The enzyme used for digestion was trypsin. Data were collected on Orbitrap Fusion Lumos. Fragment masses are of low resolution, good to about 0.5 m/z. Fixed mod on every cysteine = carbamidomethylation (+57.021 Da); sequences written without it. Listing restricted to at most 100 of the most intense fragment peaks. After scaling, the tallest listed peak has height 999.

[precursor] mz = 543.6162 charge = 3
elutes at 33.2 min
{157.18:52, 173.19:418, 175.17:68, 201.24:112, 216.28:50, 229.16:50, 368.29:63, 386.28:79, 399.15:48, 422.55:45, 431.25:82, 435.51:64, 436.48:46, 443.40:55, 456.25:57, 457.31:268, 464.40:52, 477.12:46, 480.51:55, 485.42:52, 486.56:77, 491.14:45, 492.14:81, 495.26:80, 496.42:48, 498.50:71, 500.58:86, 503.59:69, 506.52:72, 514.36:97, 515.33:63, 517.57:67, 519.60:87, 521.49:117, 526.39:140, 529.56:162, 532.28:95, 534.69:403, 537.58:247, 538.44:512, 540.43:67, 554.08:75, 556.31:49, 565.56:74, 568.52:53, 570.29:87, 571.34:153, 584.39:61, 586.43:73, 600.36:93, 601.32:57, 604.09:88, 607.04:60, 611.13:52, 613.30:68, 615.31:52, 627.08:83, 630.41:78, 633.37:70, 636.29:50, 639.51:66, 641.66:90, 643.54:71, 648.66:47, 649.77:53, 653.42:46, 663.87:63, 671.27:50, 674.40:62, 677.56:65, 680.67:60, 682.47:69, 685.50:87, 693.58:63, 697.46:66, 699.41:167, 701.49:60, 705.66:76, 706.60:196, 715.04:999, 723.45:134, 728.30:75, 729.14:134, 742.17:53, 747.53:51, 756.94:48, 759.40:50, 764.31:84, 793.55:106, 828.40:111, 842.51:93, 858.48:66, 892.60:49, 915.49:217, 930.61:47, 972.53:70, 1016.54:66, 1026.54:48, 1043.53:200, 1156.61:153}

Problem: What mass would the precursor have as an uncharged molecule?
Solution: A neutral mass of 1627.827 Da follows from (m/z − 1.00728) × 3.

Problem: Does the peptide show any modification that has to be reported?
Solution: No.

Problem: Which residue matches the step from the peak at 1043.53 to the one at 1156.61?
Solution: The observed gap, 113.08, agrees with the residue mass of leucine or isoleucine (L/I), 113.08.

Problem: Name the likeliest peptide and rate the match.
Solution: TVGSKLQSEQNPGQR - 0.99

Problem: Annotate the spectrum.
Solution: {"y1": 175.17, "y4": 457.31, "y5": 571.34, "y6": 699.41, "y7": 828.40, "y8": 915.49, "y9": 1043.53, "y10": 1156.61, "y13^2": 715.04, "y14^2": 764.31, "b2": 201.24, "b6": 586.43, "b9": 930.61, "b13^2": 663.87, "y1-18": 157.18, "b5-17": 456.25, "a2": 173.19}

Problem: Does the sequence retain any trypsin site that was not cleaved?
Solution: missed=1; after K5.

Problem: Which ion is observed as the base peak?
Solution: The ion at m/z 715.04 is y13^2, corresponding to the last 13 residues (GSKLQSEQNPGQR), charge 2+.